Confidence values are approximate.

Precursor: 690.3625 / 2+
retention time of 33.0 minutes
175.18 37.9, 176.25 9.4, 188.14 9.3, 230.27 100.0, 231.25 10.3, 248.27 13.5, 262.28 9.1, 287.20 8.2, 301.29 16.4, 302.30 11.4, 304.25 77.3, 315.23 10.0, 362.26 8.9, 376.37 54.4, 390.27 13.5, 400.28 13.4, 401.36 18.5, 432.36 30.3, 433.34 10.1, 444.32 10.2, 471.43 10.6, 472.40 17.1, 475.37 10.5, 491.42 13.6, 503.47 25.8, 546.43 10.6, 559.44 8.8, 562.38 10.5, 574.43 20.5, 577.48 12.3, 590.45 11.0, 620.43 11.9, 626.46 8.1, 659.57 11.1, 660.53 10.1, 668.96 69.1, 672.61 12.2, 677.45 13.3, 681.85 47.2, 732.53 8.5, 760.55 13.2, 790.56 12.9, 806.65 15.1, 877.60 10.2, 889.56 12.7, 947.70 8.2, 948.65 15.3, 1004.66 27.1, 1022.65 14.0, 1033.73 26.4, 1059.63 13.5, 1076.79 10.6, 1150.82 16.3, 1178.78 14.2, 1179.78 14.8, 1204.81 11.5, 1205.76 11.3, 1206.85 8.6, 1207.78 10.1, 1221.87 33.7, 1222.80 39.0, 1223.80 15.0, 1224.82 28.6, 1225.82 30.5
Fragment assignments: y1+ 376.37, b2+ 432.36, b2+ isotope 433.34, a3+ 475.37, y2+ 491.42, b3+ 503.47, a4+ 546.43, b4+ 574.43, y3+ 620.43, p-H2O++ 681.85, a5+ 732.53, b5+ 760.55, y4+ 806.65, y5+ 877.60, b6+ 889.56, y6+ 948.65, b7+ 1004.66
Plausible peptides:
1. (+229.16)-SDAAWEDK(+229.16) (0.99)
Modified residues: a TMT 6/10/11-plex tag on the N-terminus and a TMT 6/10/11-plex tag on K8 | Formula: C55[13C]8H96N12[15N]2O20 | Monoisotopic mass: 1378.7134 Da | Mass error: -2.2 ppm | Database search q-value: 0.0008 | Source protein: GEL complex subunit OPTI (RAB5IF, Q9BUV8) | Residues: 31-38 | Taxon: Homo sapiens

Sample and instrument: Material from Homo sapiens was analysed. Protein digestion was performed with trypsin. Data were collected with HCD fragmentation on Orbitrap Fusion. Fragment m/z values are accurate only to about 0.5.